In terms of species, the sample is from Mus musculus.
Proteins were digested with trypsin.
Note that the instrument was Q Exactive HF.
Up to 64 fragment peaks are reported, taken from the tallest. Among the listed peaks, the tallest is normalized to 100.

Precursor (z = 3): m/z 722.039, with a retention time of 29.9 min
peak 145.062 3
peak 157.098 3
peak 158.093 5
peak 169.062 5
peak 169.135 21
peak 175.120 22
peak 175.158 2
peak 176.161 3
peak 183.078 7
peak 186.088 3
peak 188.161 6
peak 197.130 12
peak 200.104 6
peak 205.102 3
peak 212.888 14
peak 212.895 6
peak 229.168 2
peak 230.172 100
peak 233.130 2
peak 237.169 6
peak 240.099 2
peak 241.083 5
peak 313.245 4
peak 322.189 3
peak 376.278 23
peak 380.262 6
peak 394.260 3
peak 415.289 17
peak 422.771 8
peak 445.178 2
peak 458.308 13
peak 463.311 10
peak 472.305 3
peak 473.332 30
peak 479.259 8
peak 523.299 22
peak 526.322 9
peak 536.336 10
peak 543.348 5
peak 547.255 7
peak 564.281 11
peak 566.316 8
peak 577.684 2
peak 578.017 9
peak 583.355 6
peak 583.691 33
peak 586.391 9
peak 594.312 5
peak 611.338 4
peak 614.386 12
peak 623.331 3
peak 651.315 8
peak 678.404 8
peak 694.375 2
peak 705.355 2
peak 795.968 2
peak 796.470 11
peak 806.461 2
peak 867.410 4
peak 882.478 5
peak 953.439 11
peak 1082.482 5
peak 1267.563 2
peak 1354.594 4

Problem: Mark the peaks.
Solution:
y1 +R	175.120
y4 +PYE	564.281
y5 +S	651.315
y8 +SSQ	953.439
y9 +E	1082.482
y11 +GQ	1267.563
y12 +S	1354.594
b2 +AQ	200.104
b4 +GK[TMT6plex]	614.386
y1-17	158.093
y4-17	547.255
b2-17	183.078
b3-17	240.099
a4	586.391
intact tag	230.172

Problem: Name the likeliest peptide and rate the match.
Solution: AQGK[TMT6plex]PVSGQESSQSPYER 0.90

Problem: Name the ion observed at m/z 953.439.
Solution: The signal at m/z 953.439 corresponds to y8, namely the last 8 residues (SSQSPYER), charge 1+.

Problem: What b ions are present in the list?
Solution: b2 and b4.